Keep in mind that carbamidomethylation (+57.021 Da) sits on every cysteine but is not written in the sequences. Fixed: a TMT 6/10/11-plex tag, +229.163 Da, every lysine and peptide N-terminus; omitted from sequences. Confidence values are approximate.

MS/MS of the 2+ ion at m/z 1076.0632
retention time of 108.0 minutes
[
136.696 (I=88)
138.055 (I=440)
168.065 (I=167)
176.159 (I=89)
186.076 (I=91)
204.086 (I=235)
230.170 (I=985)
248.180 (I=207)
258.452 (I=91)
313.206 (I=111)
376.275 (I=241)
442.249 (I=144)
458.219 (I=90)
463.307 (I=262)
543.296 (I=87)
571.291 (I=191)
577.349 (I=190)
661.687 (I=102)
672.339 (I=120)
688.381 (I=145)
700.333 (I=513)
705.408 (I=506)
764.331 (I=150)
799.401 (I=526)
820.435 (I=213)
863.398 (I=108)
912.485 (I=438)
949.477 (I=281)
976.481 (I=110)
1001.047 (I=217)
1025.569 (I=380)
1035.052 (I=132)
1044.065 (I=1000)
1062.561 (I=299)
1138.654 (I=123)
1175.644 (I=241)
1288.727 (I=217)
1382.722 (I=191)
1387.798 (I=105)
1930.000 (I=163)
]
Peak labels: 376.275 -> y1, 463.307 -> y2, 577.349 -> y3, 705.408 -> y4, 820.435 -> y5, 949.477 -> y6, 1062.561 -> y7, 1175.644 -> y8, 1288.727 -> y9, 1387.798 -> y10, 764.331 -> b4, 863.398 -> b5, 976.481 -> b6, 688.381 -> y4-NH3, 442.249 -> b2-CH4SO, 571.291 -> b3-CH4SO, 700.333 -> b4-CH4SO, 799.401 -> b5-CH4SO, 912.485 -> b6-CH4SO, 1025.569 -> b7-CH4SO, 1138.654 -> b8-CH4SO, 1382.722 -> b10-CH4SO, 1044.065 -> prec-CH4SO^2+, 230.170 -> cleaved tag
Ranked matches:
  M(+15.99)EEEVLLLEDQNSK: 0.99
Calculated mass: 2150.1182 Da
Precursor error: -3.0 ppm
Matched intensity: 76%
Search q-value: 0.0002
Protein's organism: Mus musculus
Order taken from the database: M1-E4

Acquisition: The sample material stems from Mus musculus. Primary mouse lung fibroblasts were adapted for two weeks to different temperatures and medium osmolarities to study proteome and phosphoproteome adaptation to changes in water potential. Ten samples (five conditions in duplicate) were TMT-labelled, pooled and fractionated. Experimental condition: material: primary lung fibroblasts; tmt channels: control, hypoosmotic, hyperosmotic, low temperature, high temperature (duplicates) mixed in one run. Protease used: trypsin. Measured on Q Exactive (HCD).